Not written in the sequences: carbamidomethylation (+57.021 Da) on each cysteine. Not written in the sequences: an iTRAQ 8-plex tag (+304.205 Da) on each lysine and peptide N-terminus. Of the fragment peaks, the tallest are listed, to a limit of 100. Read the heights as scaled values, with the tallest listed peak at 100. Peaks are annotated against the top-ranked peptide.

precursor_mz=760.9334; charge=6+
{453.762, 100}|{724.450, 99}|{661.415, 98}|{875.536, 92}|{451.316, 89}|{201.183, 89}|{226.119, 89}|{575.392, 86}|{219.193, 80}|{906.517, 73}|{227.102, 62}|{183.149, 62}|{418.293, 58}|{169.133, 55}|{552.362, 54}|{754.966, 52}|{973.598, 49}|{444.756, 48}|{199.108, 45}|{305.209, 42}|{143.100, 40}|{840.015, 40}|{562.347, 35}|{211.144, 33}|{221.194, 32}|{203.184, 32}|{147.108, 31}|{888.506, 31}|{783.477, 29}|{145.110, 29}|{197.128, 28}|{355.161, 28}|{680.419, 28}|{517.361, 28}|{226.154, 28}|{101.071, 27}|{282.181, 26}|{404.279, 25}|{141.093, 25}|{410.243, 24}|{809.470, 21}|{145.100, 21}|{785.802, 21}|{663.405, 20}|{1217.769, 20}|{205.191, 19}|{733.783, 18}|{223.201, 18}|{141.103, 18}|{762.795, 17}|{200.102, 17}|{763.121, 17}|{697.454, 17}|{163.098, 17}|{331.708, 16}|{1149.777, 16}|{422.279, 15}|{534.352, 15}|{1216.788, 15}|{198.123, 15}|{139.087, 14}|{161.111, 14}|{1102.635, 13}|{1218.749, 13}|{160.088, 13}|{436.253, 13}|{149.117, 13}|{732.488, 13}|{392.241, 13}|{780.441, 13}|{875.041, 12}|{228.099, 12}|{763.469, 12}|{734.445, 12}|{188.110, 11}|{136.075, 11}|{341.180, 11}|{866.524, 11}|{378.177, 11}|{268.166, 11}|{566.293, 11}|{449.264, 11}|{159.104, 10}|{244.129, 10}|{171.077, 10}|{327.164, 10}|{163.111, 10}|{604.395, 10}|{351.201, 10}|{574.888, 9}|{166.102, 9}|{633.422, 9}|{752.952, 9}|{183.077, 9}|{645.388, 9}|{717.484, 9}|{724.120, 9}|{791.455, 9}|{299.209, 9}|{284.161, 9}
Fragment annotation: y1 = 451.316, y2 = 552.362, y3 = 680.419, y4 = 809.470, y5 = 906.517, y5^2 = 453.762, y7 = 1102.635, b1 = 418.293, b2 = 517.361, b3 = 604.395, b4 = 717.484, b5 = 1149.777, b5^2 = 575.392, b7^2 = 697.454, b8^2 = 754.966, b9^2 = 783.477, b10^2 = 840.015, b11^2 = 875.536, b13^2 = 973.598, y2-H2O = 534.352, y3-H2O^2 = 331.708, y4-H2O = 791.455, y5-H2O = 888.506, y5-H2O^2 = 444.756, b11-H2O^2 = 866.524, int APV = 268.166, int IAP = 282.181, int SPV = 284.161, int TPQ = 327.164, int PEQ = 355.161, int PQPI = 436.253, int SIK = 633.422, int VSIK = 732.488, imm Q = 101.071, cleaved tag = 305.209
Proposed peptides:
- IVSIKPFN[Deamidated]GIAPVATVSSASTPQPIAQSSPVPEQTK	strong, 90%
Matched intensity: 42%; Bonds covered: 17 of 35; Protein: Ferredoxin--NADP reductase (petH, B0JT35); Species: Microcystis aeruginosa; Measured neutral mass: 4559.557 Da; Residues the ladder does not order: P6-F7, P12-V13, A14-S29, P30-V31

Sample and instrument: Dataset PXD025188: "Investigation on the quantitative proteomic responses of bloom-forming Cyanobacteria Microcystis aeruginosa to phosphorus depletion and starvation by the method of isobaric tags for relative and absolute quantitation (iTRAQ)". The sample was sourced from Microcystis aeruginosa. Experimental condition: strain: FACHB-905; material: cells; medium: BG-11 with varied phosphorus; time: 7 days; mixed conditions: phosphorus 5.4 mg/L (2 replicates), 0.054 mg/L (3 replicates), 0 mg/L (3 replicates); fraction: SCX fraction 6. Protease: trypsin. Which instrument and fragmentation? Q Exactive HF and HCD.